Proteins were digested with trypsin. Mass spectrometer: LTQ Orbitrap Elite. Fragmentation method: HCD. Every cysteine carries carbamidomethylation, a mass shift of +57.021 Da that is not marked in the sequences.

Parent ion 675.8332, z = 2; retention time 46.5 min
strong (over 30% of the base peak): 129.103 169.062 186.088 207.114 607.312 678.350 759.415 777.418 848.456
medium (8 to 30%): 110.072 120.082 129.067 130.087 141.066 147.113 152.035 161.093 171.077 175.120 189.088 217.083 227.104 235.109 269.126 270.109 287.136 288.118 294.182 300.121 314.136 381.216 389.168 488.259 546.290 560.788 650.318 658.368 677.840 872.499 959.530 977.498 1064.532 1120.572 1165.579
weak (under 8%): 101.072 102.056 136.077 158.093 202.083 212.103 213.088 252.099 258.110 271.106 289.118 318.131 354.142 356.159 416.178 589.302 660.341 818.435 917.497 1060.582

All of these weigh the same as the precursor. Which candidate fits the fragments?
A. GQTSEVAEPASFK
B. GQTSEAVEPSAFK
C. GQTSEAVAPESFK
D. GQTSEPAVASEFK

Option: C; peptide: GQTSEAVAPESFK. Ion matches (b and y): 10 for A, 10 for B, 12 for C and 8 for D.

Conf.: confident
Matched peaks: 101.072 -> imm Q, 102.056 -> imm E, 120.082 -> imm F, 129.103 -> y1-18, 130.087 -> y1-17, 147.113 -> y1, 158.093 -> a2, 161.093 -> int(TS-28), 169.062 -> b2-17, 171.077 -> int(TS-18), 186.088 -> b2, 189.088 -> int(TS), 207.114 -> int(SF-28), 217.083 -> int(SE), 227.104 -> int(PE), 235.109 -> int(SF), 269.126 -> b3-18, 270.109 -> b3-17, 287.136 -> b3, 288.118 -> int(SEA), 294.182 -> y2, 300.121 -> int(TSE-18), 314.136 -> int(PES), 318.131 -> int(TSE), 356.159 -> b4-18, 381.216 -> y3, 389.168 -> int(TSEA), 589.302 -> y5-18, 607.312 -> y5, 660.341 -> y6-18, 678.350 -> y6, 759.415 -> y7-18, 777.418 -> y7, 848.456 -> y8, 977.498 -> y9, 1064.532 -> y10, 1165.579 -> y11
Probable co-eluting peptide: GGSSTSITGIANQR, 2+, precursor 674.85. Ions: 175.120 -> y1, 202.083 -> b3, 289.118 -> b4, 488.259 -> y4, 658.368 -> y6, 872.499 -> y8, 959.530 -> y9, 1060.582 -> y10